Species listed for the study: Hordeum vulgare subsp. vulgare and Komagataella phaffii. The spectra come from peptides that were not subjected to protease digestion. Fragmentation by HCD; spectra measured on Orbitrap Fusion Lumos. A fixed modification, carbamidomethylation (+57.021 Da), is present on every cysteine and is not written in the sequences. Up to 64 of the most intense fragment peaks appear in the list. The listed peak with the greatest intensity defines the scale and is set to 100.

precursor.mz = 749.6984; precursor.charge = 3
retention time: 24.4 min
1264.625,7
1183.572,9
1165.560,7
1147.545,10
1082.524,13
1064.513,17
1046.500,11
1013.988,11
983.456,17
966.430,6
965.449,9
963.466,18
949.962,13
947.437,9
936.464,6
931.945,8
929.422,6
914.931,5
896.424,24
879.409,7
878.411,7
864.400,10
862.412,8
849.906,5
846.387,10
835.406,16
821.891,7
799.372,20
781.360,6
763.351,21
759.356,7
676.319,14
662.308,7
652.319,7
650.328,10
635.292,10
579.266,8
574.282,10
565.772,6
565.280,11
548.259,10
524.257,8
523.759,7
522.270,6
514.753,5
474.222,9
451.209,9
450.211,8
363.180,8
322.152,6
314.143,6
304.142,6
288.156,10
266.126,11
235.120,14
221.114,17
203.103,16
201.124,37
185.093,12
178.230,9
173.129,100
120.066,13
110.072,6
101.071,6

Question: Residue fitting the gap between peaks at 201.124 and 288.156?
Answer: The gap equals 87.032 and corresponds to serine (S), which has a residue mass of 87.032.

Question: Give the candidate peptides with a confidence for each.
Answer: TVSPHQGQQTTVSPHQGQQTT - 0.99

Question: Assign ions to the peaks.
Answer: a2 173.129 | b2 201.124 | y8 896.424 | y7 799.372 | b9 963.466 | b10 1064.513 | y9 983.456 | y2 221.114 | y2-H2O 203.103 | b8 835.406 | int. PHQGQQ 676.319 | int. PH 235.120 | y10 1082.524 | b18++ 949.962 | y1 120.066 | int. SP 185.093 | b19++ 1013.988 | b10-H2O 1046.500 | int. HQ 266.126 | b3 288.156 | b11-H2O++ 574.282 | b6 650.328 | int. PHQGQ 548.259 | b11-H2O 1147.545 | y11 1183.572 | y9-H2O 965.449 | int. HQGQ 451.209 | int. SPHQ 450.211 | y17++ 931.945 | int. PHQ 363.180 | b10-H2O++ iso1 524.257 | b10-H2O++ 523.759 | y8-H2O iso1 879.409 | y6 662.308 | y8-H2O 878.411 | b11 1165.560 | b12 1264.625 | Q immonium 101.071 | int. SPH-H2O 304.142 | int. SPH 322.152 | b5 522.270 | y9-NH3 966.430 | y7-H2O 781.360 | H immonium 110.072

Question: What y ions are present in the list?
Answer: y1, y2, y6, y7, y8, y9, y10, y11 and y17.